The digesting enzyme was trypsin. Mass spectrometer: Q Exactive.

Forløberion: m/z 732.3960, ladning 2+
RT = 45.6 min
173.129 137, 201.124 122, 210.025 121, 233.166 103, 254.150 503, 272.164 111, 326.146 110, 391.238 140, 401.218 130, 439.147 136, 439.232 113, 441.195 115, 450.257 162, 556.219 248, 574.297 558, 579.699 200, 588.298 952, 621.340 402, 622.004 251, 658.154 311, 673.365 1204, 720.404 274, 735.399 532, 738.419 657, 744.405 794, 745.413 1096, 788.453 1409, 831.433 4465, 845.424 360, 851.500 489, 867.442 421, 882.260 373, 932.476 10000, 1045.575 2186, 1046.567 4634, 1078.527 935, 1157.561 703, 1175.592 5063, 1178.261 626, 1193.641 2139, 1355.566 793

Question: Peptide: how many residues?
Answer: 14 residues long.

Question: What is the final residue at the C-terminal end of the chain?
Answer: R = arginine.

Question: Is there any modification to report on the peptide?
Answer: No, there is none to report.

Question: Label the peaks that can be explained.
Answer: 574.30: y5; 673.37: y6; 744.41: y7; 831.43: y8; 932.48: y9; 1045.58: y10; 272.16: b3; 720.40: b7; 588.30: y11-NH3++; 254.15: b3-H2O; 401.22: b4-H2O; 1175.59: b12-NH3; 173.13: int. SL-CO; 201.12: int. SL

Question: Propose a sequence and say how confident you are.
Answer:
  ASLFLTSAVSNTPR | 99%

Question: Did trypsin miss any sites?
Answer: None.

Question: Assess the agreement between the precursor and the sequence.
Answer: With a calculated m/z of 732.3963, the error comes to -0.4 ppm.

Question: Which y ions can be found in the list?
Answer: y5, y6, y7, y8, y9 and y10.

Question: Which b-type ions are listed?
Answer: b3 and b7.